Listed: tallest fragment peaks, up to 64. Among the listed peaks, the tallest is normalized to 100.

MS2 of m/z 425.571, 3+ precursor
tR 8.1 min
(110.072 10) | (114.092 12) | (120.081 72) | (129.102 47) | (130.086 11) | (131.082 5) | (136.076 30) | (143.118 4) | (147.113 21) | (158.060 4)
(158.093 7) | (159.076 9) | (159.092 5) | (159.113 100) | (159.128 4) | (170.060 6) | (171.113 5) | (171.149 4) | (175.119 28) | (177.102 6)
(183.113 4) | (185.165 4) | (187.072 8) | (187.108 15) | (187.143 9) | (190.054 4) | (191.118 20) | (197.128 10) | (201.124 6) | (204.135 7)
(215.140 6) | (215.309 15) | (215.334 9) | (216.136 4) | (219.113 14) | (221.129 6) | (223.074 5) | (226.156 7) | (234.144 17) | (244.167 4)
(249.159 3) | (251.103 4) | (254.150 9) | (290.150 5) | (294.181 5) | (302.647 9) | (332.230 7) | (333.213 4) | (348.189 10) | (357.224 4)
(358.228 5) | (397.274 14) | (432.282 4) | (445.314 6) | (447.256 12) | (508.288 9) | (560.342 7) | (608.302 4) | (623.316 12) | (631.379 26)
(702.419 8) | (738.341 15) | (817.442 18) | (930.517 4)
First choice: SVGTLGEADLKGK
Assignment confidence: 99%
Other candidates: none found
Mods: none
Elemental formula: C54H95N15O20
Monoisotopic mass: 1273.6878 Da
Share of listed intensity explained: 35%
Species: Brachypodium distachyon
Precursor neutral mass: 1273.691 Da
Peaks accounted for:
(110.072 10) none | (114.092 12) none | (120.081 72) none | (129.102 47) y1-H2O | (130.086 11) y1-NH3 | (131.082 5) none | (136.076 30) none | (143.118 4) none | (147.113 21) y1 | (158.060 4) none
(158.093 7) none | (159.076 9) none | (159.092 5) none | (159.113 100) a2 | (159.128 4) none | (170.060 6) none | (171.113 5) none | (171.149 4) none | (175.119 28) none | (177.102 6) none
(183.113 4) none | (185.165 4) none | (187.072 8) none | (187.108 15) b2 | (187.143 9) none | (190.054 4) none | (191.118 20) none | (197.128 10) none | (201.124 6) none | (204.135 7) y2
(215.140 6) none | (215.309 15) none | (215.334 9) none | (216.136 4) a3 | (219.113 14) none | (221.129 6) none | (223.074 5) none | (226.156 7) none | (234.144 17) none | (244.167 4) none
(249.159 3) none | (251.103 4) none | (254.150 9) none | (290.150 5) none | (294.181 5) none | (302.647 9) none | (332.230 7) y3 | (333.213 4) none | (348.189 10) none | (357.224 4) none
(358.228 5) none | (397.274 14) none | (432.282 4) none | (445.314 6) y4 | (447.256 12) none | (508.288 9) none | (560.342 7) y5 | (608.302 4) none | (623.316 12) none | (631.379 26) y6
(702.419 8) none | (738.341 15) none | (817.442 18) y8 | (930.517 4) none

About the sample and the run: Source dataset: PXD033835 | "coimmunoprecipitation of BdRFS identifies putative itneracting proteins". The sample was taken from Brachypodium distachyon. Co-IP eluates run briefly on 12.5% SDS-PAGE, excised as single band, reduced, alkylated, in-gel trypsin digested; nanoLC on C18 PepMap 25 cm, 30 min gradient; Q Exactive HF-X top-15 DDA with HCD. Protein digestion was performed with trypsin. Fragmentation method: HCD.